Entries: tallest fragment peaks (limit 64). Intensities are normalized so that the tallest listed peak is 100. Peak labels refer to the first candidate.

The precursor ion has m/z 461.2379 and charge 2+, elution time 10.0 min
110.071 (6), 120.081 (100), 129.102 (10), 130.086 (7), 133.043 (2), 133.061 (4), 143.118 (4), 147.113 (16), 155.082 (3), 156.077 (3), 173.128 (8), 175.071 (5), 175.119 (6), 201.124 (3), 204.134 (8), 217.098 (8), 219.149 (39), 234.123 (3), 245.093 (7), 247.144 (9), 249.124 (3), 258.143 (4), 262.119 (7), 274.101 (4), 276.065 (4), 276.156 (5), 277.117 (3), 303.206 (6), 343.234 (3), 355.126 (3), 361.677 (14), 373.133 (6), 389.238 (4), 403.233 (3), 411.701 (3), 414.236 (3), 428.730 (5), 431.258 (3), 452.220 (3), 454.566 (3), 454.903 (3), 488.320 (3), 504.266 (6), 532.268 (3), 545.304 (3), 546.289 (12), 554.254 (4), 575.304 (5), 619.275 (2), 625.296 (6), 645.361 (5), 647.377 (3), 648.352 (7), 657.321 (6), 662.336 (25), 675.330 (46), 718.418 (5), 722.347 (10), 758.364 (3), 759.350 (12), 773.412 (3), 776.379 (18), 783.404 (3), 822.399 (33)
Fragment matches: 120.081 is immonium F, 129.102 is y1-H2O, 130.086 is y1-NH3, 147.113 is y1, 204.134 is y2, 219.149 is a2, 247.144 is b2, 249.124 is internal FE-CO, 277.117 is internal FE, 303.206 is y3, 355.126 is internal EDQ-H2O, 373.133 is internal EDQ, 411.701 is y7++, 414.236 is y4-NH3, 431.258 is y4, 546.289 is y5, 619.275 is b5, 657.321 is y6-H2O, 675.330 is y6, 822.399 is y7
Putative peptide: VFEDQVGK (firm)
PTMs: none; Formula: C41H64N10O14; Theoretical neutral mass: 920.4603 Da; Error: +1.0 ppm; Explained intensity: 56%; Bonds covered: 7 of 7; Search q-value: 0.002; Observed mass: 920.461 Da; Peptide ends: one end was not made by the enzyme; Stretches of unproven order: none

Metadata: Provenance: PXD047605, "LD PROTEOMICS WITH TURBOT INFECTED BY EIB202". Sampled organism(s): Scophthalmus maximus. Recorded for this sample: material: liver lipid droplets; time: 48 hours post-injection; treatment: PBS injection (control). Proteolysis: trypsin. Acquisition details: instrument Q Exactive HF, fragmentation HCD.